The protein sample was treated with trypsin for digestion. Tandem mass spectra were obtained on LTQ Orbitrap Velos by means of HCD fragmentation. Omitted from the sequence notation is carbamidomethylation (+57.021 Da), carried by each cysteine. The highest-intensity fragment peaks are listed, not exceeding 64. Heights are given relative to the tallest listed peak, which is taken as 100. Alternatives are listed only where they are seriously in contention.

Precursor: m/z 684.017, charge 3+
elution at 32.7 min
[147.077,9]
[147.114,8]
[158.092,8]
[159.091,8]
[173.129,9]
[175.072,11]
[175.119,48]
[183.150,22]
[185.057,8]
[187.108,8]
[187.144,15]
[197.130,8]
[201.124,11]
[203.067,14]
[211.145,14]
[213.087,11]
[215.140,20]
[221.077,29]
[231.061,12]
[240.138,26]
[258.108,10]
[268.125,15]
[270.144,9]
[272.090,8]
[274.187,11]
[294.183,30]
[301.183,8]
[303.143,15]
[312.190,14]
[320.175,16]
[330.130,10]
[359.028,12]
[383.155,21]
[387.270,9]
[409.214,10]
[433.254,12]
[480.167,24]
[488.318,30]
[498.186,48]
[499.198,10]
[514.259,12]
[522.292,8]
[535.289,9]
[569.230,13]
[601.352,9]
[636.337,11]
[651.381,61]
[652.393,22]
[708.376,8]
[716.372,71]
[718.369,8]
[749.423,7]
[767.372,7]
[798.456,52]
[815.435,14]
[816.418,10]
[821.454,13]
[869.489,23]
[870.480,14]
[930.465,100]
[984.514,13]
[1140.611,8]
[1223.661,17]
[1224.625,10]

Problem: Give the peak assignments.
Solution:
ion	m/z
y(2)-18	203.067
y(2)	221.077
int PLT-18	294.183
b(2)-17	303.143
int PLT	312.190
b(2)	320.175
int DVD	330.130
b(3)	433.254
b(9)^2	514.259
b(5)	601.352
b(6)	716.372
b(7)	815.435
b(8)	930.465
b(10)	1140.611
b(11)-18	1223.661
b(11)-17	1224.625

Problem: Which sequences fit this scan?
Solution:
1) YRIPADVDPLTITSSLSSD: 0.99

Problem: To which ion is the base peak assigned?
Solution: m/z 930.465 = b(8); the first 8 residues (YRIPADVD), charge 1+.

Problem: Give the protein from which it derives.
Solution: Alpha-crystallin B chain (Cryab, P23927), residues 122 to 140.